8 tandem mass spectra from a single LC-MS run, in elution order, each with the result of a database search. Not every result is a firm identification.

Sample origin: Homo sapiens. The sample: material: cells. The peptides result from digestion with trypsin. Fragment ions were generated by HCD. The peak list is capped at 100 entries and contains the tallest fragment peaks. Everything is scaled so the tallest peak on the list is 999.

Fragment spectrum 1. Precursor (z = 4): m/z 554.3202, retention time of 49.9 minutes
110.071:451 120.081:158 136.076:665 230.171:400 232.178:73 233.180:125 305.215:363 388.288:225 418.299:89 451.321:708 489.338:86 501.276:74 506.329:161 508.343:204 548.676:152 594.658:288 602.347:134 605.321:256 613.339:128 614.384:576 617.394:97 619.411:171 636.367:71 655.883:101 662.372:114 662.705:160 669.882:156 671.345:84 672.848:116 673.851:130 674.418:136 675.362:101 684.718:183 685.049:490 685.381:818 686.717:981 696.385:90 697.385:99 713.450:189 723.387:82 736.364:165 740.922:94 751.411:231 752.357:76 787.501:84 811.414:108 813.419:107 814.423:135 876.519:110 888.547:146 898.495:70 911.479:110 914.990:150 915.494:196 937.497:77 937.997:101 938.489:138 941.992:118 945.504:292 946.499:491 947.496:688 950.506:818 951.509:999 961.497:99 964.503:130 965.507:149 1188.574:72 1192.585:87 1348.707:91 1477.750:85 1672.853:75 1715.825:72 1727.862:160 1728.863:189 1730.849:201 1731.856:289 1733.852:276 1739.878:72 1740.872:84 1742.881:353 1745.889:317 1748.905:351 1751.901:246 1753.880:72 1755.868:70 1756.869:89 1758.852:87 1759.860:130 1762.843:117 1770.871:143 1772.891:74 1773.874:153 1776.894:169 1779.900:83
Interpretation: [TMTpro]-K[TMTpro]ESYSIYVYK[TMTpro] plus a sodium ion in place of a proton (+21.982 Da), site not determined 0.75
Identified fragments:
m/z 136.076: Imm-Y
m/z 305.215: intact tag
m/z 451.321: y1
m/z 613.339: b5(2+)
m/z 614.384: y2
m/z 669.882: b6(2+)
m/z 713.450: y3
m/z 751.411: b7(2+)
m/z 876.519: y4
m/z 888.547: b2
m/z 1477.750: y9

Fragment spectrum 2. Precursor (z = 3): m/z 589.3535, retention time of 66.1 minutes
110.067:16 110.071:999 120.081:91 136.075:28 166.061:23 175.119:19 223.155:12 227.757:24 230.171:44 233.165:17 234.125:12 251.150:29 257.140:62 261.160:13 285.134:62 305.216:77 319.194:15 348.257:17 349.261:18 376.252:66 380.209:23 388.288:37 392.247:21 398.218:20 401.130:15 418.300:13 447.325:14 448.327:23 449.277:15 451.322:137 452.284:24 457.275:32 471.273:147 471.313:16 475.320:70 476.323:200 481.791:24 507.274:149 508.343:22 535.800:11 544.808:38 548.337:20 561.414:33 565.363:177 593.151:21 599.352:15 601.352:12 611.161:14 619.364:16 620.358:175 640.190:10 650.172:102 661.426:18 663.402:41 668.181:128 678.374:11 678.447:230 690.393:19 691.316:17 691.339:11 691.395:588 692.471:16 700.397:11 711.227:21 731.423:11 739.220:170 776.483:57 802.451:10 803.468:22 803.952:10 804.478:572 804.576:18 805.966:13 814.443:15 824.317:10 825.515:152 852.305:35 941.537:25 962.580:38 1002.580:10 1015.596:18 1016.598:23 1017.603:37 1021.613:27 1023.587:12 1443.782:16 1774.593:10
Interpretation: [TMTpro]-SDLALHFLNK[TMTpro] 0.99
Identified fragments:
m/z 110.071: Imm-H
m/z 120.081: Imm-F
m/z 223.155: internal-LH-28
m/z 233.165: internal-FL-28
m/z 251.150: internal-LH
m/z 257.140: internal-HF-28
m/z 261.160: internal-FL
m/z 285.134: internal-HF
m/z 305.216: intact tag
m/z 392.247: b1
m/z 398.218: internal-LHF
m/z 451.322: y1
m/z 471.273: b6(2+)
m/z 481.791: y5(2+)
m/z 507.274: b2
m/z 535.800: b7-18(2+)
m/z 544.808: b7(2+)
m/z 548.337: y2-17
m/z 565.363: y2
m/z 601.352: b8(2+)
m/z 620.358: b3
m/z 661.426: y3-17
m/z 663.402: a4
m/z 678.447: y3
m/z 691.395: b4
m/z 776.483: a5
m/z 804.478: b5
m/z 825.515: y4
m/z 941.537: b6
m/z 962.580: y5

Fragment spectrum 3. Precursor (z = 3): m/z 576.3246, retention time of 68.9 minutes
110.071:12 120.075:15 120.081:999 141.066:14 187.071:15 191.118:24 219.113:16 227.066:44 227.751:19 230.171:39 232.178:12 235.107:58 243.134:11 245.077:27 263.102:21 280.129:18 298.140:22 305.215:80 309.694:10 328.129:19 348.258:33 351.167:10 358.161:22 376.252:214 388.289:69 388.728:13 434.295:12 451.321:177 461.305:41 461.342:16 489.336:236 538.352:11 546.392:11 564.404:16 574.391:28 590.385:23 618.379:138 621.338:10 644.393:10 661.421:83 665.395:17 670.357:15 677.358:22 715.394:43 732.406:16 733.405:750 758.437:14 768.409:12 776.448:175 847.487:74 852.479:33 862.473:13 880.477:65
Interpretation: [TMTpro]-ALEDFADN[Ammonia-loss]IK[TMTpro] 0.75
Identified fragments:
m/z 120.081: Imm-F
m/z 187.071: internal-AD
m/z 191.118: internal-FA-28
m/z 219.113: internal-FA
m/z 227.066: internal-ED-18
m/z 235.107: internal-DF-28
m/z 243.134: internal-LE
m/z 245.077: internal-ED
m/z 263.102: internal-DF
m/z 305.215: intact tag
m/z 348.258: a1
m/z 358.161: internal-LED
m/z 376.252: b1
m/z 388.728: y4(2+)
m/z 434.295: y1-17
m/z 451.321: y1
m/z 461.342: a2
m/z 489.336: b2
m/z 546.392: y2-18
m/z 564.404: y2
m/z 590.385: a3
m/z 618.379: b3
m/z 644.393: y3-17
m/z 661.421: y3
m/z 715.394: b4-18
m/z 733.405: b4
m/z 758.437: y4-18
m/z 776.448: y4
m/z 847.487: y5
m/z 852.479: a5
m/z 880.477: b5

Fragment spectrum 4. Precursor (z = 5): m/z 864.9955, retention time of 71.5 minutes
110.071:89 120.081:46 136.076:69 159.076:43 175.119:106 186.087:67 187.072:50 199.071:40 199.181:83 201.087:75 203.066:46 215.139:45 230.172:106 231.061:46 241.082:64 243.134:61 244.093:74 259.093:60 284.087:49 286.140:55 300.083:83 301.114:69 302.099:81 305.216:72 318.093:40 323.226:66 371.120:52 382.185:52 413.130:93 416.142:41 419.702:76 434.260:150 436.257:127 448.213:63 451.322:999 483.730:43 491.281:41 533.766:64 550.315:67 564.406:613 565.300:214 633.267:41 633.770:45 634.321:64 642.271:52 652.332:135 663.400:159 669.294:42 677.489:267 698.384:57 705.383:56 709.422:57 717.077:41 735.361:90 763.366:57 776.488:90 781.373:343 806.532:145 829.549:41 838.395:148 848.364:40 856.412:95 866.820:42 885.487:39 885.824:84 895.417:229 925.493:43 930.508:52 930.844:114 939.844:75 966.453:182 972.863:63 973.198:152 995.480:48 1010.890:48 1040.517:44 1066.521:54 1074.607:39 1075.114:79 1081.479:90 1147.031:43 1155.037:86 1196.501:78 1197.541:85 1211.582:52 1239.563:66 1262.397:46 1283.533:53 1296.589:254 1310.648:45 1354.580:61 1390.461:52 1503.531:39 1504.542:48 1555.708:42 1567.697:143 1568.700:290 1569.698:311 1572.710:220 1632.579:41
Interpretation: [TMTpro]-MESEGGADDSAEEGDLLDDDDNEDRGDDQLELIK[TMTpro] as its M+2 isotope 0.95
Identified fragments:
m/z 186.087: internal-GGA
m/z 244.093: internal-EGG
m/z 286.140: internal-GDL
m/z 300.083: internal-DDS-18
m/z 301.114: internal-GGAD
m/z 302.099: internal-ADD
m/z 305.216: intact tag
m/z 318.093: internal-DDS
m/z 416.142: internal-GDDQ
m/z 436.257: b1
m/z 451.322: y1
m/z 564.406: y2
m/z 565.300: b2
m/z 634.321: b3-18
m/z 652.332: b3
m/z 677.489: y3
m/z 763.366: b4-18
m/z 781.373: b4
m/z 806.532: y4
m/z 838.395: b5
m/z 895.417: b6
m/z 966.453: b7
m/z 1081.479: b8
m/z 1155.037: y17(2+)
m/z 1196.501: b9
m/z 1211.582: y18(2+)
m/z 1283.533: b10
m/z 1354.580: b11

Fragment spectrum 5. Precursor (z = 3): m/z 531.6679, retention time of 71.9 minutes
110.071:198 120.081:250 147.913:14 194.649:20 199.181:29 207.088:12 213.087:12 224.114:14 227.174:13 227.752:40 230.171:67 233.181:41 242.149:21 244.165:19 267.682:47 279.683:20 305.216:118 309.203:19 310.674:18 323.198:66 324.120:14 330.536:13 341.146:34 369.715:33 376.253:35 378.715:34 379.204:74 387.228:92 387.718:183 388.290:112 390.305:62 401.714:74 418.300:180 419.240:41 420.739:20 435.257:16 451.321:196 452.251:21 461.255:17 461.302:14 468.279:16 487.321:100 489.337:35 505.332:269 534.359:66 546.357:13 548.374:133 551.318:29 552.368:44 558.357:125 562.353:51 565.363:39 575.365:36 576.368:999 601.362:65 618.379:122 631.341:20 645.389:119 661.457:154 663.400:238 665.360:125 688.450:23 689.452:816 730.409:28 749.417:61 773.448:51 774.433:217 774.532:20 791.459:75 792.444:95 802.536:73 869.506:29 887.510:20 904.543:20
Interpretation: [TMTpro]-LSALLQET[Dehydrated]K[TMTpro] 0.45; [TMTpro]-LSALLQE[Dehydrated]TK[TMTpro] 0.45
These differ only in where the modification sits.
Identified fragments (top candidate):
m/z 199.181: internal-LL-28
m/z 213.087: internal-ET[Dehydrated]
m/z 227.174: internal-LL
m/z 242.149: internal-LQ
m/z 267.682: y2(2+)
m/z 305.216: intact tag
m/z 323.198: y3-18(2+)
m/z 341.146: internal-QET[Dehydrated]
m/z 387.228: y4-18(2+)
m/z 387.718: y4-17(2+)
m/z 390.305: a1
m/z 418.300: b1
m/z 451.321: y1
m/z 487.321: b2-18
m/z 505.332: b2
m/z 534.359: y2
m/z 548.374: a3
m/z 558.357: b3-18
m/z 576.368: b3
m/z 645.389: y3-18
m/z 661.457: a4
m/z 663.400: y3
m/z 689.452: b4
m/z 773.448: y4-18
m/z 774.433: y4-17
m/z 791.459: y4
m/z 802.536: b5
m/z 887.510: y5-17
m/z 904.543: y5

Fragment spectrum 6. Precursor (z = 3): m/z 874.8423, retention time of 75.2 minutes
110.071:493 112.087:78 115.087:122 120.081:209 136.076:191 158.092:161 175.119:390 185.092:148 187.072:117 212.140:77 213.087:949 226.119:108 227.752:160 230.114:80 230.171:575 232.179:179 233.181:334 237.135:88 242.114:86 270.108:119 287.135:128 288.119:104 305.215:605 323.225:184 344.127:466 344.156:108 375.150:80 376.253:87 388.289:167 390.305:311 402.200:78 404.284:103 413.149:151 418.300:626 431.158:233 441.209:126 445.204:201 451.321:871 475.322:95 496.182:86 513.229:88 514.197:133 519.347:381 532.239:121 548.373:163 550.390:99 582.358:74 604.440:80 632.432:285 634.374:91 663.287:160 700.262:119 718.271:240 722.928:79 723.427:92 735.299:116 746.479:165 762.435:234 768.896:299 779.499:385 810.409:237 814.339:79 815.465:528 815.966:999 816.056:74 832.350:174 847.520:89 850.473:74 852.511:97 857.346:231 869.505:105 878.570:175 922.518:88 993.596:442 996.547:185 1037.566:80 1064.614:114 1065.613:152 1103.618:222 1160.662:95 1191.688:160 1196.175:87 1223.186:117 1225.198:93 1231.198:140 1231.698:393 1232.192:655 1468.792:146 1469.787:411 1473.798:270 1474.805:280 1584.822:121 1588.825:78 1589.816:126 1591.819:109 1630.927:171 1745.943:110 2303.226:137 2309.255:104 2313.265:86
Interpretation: [TMTpro]-LTLFVN[Deamidated]GQPRPLESSQVK[TMTpro] 0.99
Identified fragments:
m/z 112.087: Imm-R-17
m/z 120.081: Imm-F
m/z 305.215: intact tag
m/z 390.305: a1
m/z 402.200: internal-SSQV
m/z 418.300: b1
m/z 451.321: y1
m/z 519.347: b2
m/z 550.390: y2
m/z 604.440: a3
m/z 632.432: b3
m/z 722.928: y10(2+)
m/z 723.427: y10(2+)+i
m/z 779.499: b4
m/z 815.465: y12(2+)
m/z 815.966: y12(2+)+i
m/z 852.511: y5
m/z 878.570: b5
m/z 922.518: y14(2+)
m/z 993.596: b6
m/z 1160.662: b8-18
m/z 1191.688: y8

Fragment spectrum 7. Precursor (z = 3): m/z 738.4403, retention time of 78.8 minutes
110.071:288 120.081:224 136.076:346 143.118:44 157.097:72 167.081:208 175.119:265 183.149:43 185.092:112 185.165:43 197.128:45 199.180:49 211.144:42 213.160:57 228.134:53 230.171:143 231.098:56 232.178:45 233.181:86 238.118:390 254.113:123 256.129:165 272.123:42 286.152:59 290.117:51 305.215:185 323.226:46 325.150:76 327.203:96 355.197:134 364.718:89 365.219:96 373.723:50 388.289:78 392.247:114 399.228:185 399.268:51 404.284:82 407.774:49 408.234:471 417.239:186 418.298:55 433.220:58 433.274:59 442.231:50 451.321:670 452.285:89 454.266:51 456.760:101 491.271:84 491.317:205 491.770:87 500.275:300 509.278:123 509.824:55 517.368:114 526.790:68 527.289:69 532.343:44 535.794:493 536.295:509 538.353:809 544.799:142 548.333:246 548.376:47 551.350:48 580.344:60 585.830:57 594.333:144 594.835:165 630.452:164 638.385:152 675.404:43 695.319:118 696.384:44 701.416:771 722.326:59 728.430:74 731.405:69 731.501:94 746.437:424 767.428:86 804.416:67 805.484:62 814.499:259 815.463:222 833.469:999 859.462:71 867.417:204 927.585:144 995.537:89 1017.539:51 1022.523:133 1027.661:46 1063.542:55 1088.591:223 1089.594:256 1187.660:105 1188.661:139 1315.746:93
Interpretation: [TMTpro]-SVGPTSPSAVVLLYSK[TMTpro] 0.99
Identified fragments:
m/z 136.076: Imm-Y
m/z 238.118: internal-GPT-18
m/z 254.113: internal-SPS-18
m/z 256.129: internal-GPT
m/z 272.123: internal-SPS
m/z 305.215: intact tag
m/z 355.197: internal-VGPT
m/z 392.247: b1
m/z 451.321: y1
m/z 454.266: internal-PSAVV
m/z 491.317: b2
m/z 538.353: y2
m/z 548.333: b3
m/z 701.416: y3
m/z 728.430: b5-18
m/z 746.437: b5
m/z 814.499: y4
m/z 815.463: b6-18
m/z 833.469: b6
m/z 927.585: y5
m/z 1088.591: b9
m/z 1089.594: b9+i
m/z 1187.660: b10
m/z 1188.661: b10+i

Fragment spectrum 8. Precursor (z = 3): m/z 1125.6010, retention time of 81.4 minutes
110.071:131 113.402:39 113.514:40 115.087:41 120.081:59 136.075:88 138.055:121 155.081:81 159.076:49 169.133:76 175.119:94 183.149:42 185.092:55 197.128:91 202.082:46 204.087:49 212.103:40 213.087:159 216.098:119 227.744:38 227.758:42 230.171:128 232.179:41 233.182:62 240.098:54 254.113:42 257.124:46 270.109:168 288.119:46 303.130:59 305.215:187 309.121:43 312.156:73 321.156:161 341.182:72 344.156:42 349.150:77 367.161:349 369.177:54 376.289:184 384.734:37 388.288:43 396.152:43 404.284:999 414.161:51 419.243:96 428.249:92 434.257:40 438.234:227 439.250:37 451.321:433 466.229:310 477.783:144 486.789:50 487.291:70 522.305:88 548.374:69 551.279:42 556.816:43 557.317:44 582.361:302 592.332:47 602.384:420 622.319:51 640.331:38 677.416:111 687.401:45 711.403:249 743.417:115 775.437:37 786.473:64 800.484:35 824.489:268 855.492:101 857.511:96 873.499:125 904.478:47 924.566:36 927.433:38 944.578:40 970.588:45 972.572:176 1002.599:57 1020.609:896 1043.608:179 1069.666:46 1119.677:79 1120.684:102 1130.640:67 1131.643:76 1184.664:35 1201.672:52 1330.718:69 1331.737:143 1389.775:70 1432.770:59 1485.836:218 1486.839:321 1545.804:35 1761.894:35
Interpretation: [TMTpro]-VPTPSSVASAETNSQQPGPDVPVLEMK[TMTpro] as its M+1 isotope 0.95
Identified fragments:
m/z 155.081: internal-PG
m/z 159.076: internal-AS
m/z 169.133: internal-VP-28
m/z 185.092: internal-PS
m/z 197.128: internal-VP
m/z 202.082: internal-NS
m/z 213.087: internal-PD
m/z 216.098: internal-TN
m/z 257.124: internal-QQ
m/z 270.109: internal-GPD
m/z 288.119: internal-SAE
m/z 303.130: internal-TNS
m/z 305.215: intact tag
m/z 312.156: internal-PDV
m/z 344.156: internal-SQQ
m/z 367.161: internal-PGPD
m/z 369.177: internal-GPDV
m/z 376.289: a1
m/z 404.284: b1
m/z 451.321: y1
m/z 466.229: internal-PGPDV
m/z 582.361: y2
m/z 602.384: b3
m/z 711.403: y3
m/z 743.417: y11(2+)
m/z 786.473: b5
m/z 824.489: y4
m/z 855.492: b6-18
m/z 873.499: b6
m/z 944.578: a7
m/z 972.572: b7
m/z 1002.599: y6-18
m/z 1020.609: y6
m/z 1043.608: b8
m/z 1119.677: y7
m/z 1120.684: y7+i
m/z 1130.640: b9
m/z 1131.643: b9+i
m/z 1201.672: b10
m/z 1330.718: b11
m/z 1485.836: y11
m/z 1486.839: y11+i
m/z 1545.804: b13